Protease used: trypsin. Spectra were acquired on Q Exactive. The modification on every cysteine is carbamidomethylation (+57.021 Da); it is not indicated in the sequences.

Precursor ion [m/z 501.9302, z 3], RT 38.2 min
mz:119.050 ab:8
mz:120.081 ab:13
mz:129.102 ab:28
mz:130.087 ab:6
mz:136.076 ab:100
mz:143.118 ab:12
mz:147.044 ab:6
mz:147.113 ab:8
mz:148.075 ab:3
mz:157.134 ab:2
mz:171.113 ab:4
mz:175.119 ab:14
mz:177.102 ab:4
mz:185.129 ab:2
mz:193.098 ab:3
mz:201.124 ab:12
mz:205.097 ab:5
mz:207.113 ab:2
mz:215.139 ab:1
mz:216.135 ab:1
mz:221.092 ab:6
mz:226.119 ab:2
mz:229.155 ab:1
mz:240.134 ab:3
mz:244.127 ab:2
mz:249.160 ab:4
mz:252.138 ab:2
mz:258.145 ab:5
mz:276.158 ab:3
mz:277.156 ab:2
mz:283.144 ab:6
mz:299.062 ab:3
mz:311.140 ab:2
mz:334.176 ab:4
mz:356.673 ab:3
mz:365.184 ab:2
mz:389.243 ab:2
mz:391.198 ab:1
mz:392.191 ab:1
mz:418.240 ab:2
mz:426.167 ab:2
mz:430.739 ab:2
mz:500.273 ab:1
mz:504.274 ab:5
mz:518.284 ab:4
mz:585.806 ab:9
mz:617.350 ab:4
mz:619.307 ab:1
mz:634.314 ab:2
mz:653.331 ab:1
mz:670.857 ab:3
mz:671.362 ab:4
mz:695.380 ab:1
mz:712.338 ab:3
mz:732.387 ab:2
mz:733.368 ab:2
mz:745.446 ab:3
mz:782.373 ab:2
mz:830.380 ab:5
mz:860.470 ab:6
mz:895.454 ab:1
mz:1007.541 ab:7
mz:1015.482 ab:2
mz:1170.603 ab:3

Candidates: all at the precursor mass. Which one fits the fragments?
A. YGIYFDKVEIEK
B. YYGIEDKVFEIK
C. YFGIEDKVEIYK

YGIYFDKVEIEK, listed as A. Match counts for b and y ions: 15 for A, 5 for B and 3 for C.

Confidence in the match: 99%
Annotation: y1 (147.113), y2 (276.158), y3 (389.243), y4 (518.284), y5 (617.350), y6 (745.446), y7 (860.470), y7++ (430.739), y8 (1007.541), y8++ (504.274), y9 (1170.603), y9++ (585.806), y11++ (670.857), b2 (221.092), b3 (334.176), y1-H2O (129.102), y1-NH3 (130.087), y2-H2O (258.145), y4-H2O (500.273), a2 (193.098), int GI-CO (143.118), int GI (171.113), int DK-CO (216.135), int DK (244.127), int IY-CO (249.160), int IY (277.156), int YF-CO (283.144), int YF (311.140), int FDK (391.198), int YFD (426.167), imm F (120.081), imm Y (136.076), y11++ 13C (671.362)